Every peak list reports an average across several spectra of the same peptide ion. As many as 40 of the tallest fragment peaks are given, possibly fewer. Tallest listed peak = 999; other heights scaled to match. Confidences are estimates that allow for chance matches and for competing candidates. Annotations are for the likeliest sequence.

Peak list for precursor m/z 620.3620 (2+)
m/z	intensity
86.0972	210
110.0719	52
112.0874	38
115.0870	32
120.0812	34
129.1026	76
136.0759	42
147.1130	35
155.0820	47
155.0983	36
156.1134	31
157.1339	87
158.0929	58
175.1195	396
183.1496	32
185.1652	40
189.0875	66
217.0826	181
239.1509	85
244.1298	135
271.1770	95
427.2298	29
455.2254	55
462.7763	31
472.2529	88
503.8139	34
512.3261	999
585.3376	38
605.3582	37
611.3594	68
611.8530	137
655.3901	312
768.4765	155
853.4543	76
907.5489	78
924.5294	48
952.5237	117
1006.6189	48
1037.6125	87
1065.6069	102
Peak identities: imm L/I at 86.0972, imm R-NH3 at 112.0874, y1-NH3 at 158.0929, y1 at 175.1195, a2 at 189.0875, b2 at 217.0826, y2-NH3 at 271.1770, b8++ at 427.2298, b4-NH3 at 455.2254, b4 at 472.2529, y9-NH3++ at 503.8139, y9++ at 512.3261, b5 at 585.3376, precursor-H2O++ at 611.3594, precursor-NH3++ at 611.8530, y6 at 655.3901, y7 at 768.4765, b8 at 853.4543, y8-NH3 at 907.5489, a9 at 924.5294, b9 at 952.5237, y9-NH3 at 1006.6189, a10 at 1037.6125, b10 at 1065.6069
Leading candidate: SEVRLPNGVLR [secure, 99%]
Calculated monoisotopic mass: 1238.7095 Da
Protein match: Large ribosomal subunit protein bL9 (rplI, P0A7R1)
Taxon: Escherichia coli
Residues whose order the peaks leave open: S1-E2, V3-R4, P6-G8

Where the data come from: Source organism: Escherichia coli. Tandem mass spectra were obtained by HCD.